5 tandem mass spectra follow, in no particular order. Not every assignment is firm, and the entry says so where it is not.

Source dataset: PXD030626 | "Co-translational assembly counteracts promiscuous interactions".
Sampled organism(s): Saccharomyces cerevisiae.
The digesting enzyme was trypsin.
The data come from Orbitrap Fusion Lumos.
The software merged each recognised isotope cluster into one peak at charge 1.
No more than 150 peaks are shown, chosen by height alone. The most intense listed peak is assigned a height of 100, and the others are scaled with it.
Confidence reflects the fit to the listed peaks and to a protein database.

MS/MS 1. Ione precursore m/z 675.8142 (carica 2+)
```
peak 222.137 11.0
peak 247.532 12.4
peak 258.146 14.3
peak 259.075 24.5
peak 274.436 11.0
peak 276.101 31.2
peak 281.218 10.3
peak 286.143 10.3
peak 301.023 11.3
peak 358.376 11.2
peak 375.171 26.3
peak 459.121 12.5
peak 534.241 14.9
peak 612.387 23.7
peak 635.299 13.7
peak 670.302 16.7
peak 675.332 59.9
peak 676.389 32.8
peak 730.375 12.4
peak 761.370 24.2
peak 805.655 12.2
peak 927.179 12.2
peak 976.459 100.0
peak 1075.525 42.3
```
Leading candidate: M[Oxidation]QVSQNLEEEK
ID confidence: 0.90
PTMs: oxidation on M1; Formula: C54H91N15O23S; Precursor mass error: +0.4 ppm; Order taken from the database: M1-Q2, S4-Q5, N6-L7, E8-K11
Annotation:
y2-H2O: 258.15
b2-NH3: 259.08
b2: 276.10
b3: 375.17
y4: 534.24
y6: 761.37
y8: 976.46
y9: 1075.53

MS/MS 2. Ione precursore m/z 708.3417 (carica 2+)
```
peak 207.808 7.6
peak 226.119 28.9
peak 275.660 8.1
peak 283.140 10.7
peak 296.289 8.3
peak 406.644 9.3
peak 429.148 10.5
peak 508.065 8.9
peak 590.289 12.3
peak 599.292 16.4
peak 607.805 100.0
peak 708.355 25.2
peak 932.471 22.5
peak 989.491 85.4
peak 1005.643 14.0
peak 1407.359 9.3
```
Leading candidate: SNPQGPSDNATSIK
ID confidence: 0.60
Annotation:
int. PQ: 226.12
int. PQG: 283.14
y12-NH3 2+: 599.29
y12 2+: 607.81
y9: 932.47
y10: 989.49

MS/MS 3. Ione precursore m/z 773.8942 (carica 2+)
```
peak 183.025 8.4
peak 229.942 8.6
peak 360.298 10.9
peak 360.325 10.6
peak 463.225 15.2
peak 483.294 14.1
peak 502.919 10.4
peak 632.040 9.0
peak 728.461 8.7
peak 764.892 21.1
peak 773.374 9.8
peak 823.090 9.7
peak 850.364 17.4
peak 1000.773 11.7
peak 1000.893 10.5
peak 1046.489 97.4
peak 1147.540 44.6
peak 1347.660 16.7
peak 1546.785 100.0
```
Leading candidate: KATVTPVSGQDGGSSR
ID confidence: 0.90
PTMs: none; Formula: C62H107N21O25; Precursor mass error: -0.5 ppm; Order taken from the database: K1-A2, T3-V4, P6-V7, S8-D11, G12-R16
Annotation:
y5: 463.23
b5-H2O: 483.29
precursor-H2O 2+: 764.89
y9: 850.36
y11: 1046.49
y12: 1147.54
y14: 1347.66
precursor: 1546.79

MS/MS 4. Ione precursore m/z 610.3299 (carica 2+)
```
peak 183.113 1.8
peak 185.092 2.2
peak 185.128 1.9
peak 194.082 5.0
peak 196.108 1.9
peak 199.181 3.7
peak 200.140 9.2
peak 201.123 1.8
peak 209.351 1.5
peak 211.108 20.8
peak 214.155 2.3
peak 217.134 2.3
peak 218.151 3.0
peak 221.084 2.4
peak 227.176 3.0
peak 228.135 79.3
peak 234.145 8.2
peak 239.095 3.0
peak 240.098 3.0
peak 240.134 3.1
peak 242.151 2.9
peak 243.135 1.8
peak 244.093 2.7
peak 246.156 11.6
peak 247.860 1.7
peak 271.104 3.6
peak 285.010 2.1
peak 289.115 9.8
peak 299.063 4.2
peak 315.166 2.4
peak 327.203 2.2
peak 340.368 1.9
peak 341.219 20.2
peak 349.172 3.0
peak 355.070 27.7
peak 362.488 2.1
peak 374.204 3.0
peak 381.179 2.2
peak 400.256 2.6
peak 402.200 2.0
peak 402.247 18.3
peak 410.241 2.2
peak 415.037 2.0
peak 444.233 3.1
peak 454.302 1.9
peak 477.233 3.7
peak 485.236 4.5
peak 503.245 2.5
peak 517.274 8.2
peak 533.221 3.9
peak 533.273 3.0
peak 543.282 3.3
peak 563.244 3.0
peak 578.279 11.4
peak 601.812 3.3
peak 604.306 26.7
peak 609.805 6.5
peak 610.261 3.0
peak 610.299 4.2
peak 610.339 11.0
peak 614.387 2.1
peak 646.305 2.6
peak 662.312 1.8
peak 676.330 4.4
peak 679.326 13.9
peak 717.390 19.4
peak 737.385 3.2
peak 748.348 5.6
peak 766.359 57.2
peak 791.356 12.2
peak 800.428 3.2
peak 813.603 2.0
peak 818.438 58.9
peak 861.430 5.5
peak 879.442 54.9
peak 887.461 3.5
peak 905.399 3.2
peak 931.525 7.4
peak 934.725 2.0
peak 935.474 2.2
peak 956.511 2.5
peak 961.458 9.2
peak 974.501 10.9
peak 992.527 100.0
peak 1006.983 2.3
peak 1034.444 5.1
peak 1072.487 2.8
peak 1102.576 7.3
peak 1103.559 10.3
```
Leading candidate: VQLLSTTQDSK
ID confidence: 0.99
PTMs: none; Formula: C51H90N14O20; Precursor mass error: -0.3 ppm; Order taken from the database: V1-Q2, S10-K11
Annotation:
int. LS-H2O: 183.11
int. LL-CO: 199.18
a2: 200.14
int. LS: 201.12
b2-NH3: 211.11
int. QL-CO: 214.16
int. LL: 227.18
b2: 228.14
y2: 234.15
int. QL: 242.15
int. QD: 244.09
b3: 341.22
y3: 349.17
b4: 454.30
y4: 477.23
y5: 578.28
precursor-NH3 2+: 601.81
y6: 679.33
y7-H2O: 748.35
y7: 766.36
y8-H2O: 861.43
y8: 879.44
y9: 992.53
y10-H2O: 1102.58
y10-NH3: 1103.56

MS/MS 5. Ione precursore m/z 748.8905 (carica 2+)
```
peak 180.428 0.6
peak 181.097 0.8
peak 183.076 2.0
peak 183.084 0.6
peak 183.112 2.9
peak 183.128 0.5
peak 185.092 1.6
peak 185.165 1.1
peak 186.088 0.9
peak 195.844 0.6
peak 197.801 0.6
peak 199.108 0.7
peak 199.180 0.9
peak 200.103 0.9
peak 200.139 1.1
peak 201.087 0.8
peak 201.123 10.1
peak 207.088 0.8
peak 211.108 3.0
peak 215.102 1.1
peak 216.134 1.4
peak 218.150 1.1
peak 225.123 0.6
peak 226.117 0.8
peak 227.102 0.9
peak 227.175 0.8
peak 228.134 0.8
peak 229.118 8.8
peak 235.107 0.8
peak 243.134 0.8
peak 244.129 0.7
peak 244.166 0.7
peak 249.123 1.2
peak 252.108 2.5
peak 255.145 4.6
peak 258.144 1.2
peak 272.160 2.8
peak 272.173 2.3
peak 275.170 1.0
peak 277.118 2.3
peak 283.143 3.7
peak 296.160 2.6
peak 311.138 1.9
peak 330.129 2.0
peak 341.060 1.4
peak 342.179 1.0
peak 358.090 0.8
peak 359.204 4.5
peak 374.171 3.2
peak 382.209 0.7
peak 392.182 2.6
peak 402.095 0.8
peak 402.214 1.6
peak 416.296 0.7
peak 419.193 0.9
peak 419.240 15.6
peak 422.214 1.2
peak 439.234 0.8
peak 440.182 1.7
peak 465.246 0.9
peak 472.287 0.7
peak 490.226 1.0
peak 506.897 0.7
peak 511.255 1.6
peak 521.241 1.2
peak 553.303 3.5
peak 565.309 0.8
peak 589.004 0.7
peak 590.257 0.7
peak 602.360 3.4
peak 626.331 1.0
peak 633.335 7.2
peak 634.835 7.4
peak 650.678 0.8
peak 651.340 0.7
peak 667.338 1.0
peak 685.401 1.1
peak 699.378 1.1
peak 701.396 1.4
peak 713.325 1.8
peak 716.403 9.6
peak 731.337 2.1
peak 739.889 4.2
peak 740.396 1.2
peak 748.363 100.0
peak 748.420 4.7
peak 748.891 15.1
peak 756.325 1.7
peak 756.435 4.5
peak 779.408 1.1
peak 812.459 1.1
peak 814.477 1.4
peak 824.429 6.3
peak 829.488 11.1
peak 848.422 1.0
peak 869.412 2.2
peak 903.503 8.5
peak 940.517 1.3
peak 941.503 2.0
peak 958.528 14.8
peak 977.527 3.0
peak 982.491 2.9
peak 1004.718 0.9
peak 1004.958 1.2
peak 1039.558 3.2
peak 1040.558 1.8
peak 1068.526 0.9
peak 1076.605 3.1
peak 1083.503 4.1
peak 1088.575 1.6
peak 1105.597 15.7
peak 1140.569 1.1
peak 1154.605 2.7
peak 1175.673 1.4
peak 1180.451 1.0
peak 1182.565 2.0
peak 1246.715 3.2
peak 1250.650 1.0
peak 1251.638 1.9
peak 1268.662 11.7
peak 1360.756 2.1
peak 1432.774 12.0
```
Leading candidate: EVYFELNGELRK
ID confidence: 0.99
PTMs: none; Formula: C68H105N17O21; Precursor mass error: -0.4 ppm; Order taken from the database: E1-V2, G8-E9, L10-K12
Annotation:
int. LN-CO: 200.14
a2: 201.12
b2-H2O: 211.11
int. EL-H2O: 225.12
int. LN: 228.13
b2: 229.12
int. EL: 243.13
int. FE-CO: 249.12
int. FE: 277.12
int. YF-CO: 283.14
int. YF: 311.14
b3-H2O: 374.17
b3: 392.18
y3: 416.30
int. YFE: 440.18
b4-H2O: 521.24
y9 2+: 553.30
y5: 602.36
y10 2+: 634.84
y6-NH3: 699.38
y6: 716.40
precursor-H2O 2+: 739.89
precursor-H2O 2+ M+1: 740.40
precursor 2+: 748.89
y7-NH3: 812.46
y7: 829.49
y8-H2O: 940.52
y8-NH3: 941.50
y8: 958.53
y9-NH3: 1088.58
y9: 1105.60
y10-H2O: 1250.65
y10-NH3: 1251.64
y10: 1268.66